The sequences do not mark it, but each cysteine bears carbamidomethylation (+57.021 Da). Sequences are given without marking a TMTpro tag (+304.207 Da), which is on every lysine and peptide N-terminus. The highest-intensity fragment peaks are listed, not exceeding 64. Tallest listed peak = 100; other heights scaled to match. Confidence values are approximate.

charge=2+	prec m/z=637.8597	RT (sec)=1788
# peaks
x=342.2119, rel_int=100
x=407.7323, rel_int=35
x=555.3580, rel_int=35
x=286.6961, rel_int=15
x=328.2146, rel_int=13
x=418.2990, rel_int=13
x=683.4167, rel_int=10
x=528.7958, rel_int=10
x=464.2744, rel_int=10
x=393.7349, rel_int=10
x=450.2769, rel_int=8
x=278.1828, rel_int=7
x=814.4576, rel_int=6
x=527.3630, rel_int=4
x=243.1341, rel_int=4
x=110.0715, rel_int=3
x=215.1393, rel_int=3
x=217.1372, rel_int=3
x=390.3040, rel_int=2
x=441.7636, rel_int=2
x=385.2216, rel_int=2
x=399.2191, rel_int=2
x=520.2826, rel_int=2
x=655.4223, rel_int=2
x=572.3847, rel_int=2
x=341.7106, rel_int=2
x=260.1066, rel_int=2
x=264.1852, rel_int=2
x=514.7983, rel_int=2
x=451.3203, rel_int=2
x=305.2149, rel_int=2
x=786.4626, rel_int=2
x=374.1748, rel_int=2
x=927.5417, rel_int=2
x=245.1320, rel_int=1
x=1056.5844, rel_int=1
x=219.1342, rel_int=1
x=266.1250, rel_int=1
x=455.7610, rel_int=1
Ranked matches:
1. LHQMIELS [near certain, 99%]
Molecular formula: C50[13C]7H96N12[15N]2O16S
Theoretical neutral mass: 1273.7025 Da
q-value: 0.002
Protein match: Heat shock 70 kDa protein 12A (Hspa12a, Q8K0U4)
Protein positions: 251-258
Peptide ends: one end was not made by the enzyme
Order not shown by the fragments: L7-S8
Peak identities: 110.07 (Imm-H); 215.14 (int(IE-28)); 217.14 (int(MI-28)); 219.13 (y2); 243.13 (int(IE)); 245.13 (int(MI)); 260.11 (int(QM)); 266.13 (int(HQ)); 305.21 (cleaved tag); 374.17 (int(MIE)); 390.30 (a1); 399.22 (b4-17(2+)); 407.73 (b4(2+)); 418.30 (b1); 455.76 (b5-17(2+)); 464.27 (b5(2+)); 520.28 (b6-17(2+)); 527.36 (a2); 528.80 (b6(2+)); 555.36 (b2); 655.42 (a3); 683.42 (b3); 786.46 (a4); 814.46 (b4); 927.54 (b5); 1056.58 (b6)

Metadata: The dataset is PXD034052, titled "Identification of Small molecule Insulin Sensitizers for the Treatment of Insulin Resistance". organism=Mus musculus. Reduction, alkylation, SP3 cleanup, trypsin/Lys-C digestion, TMTpro-16plex labelling, pooling, basic pH reverse-phase fractionation (24 fractions, 12 analysed), stage-tip desalting, LC-MS/MS on Orbitrap Eclipse. The sample: multiplex: pooled TMTpro-16plex channels of mixed experimental conditions. Protease: trypsin. The fragmentation method was HCD, and the measurements were made on Orbitrap Eclipse.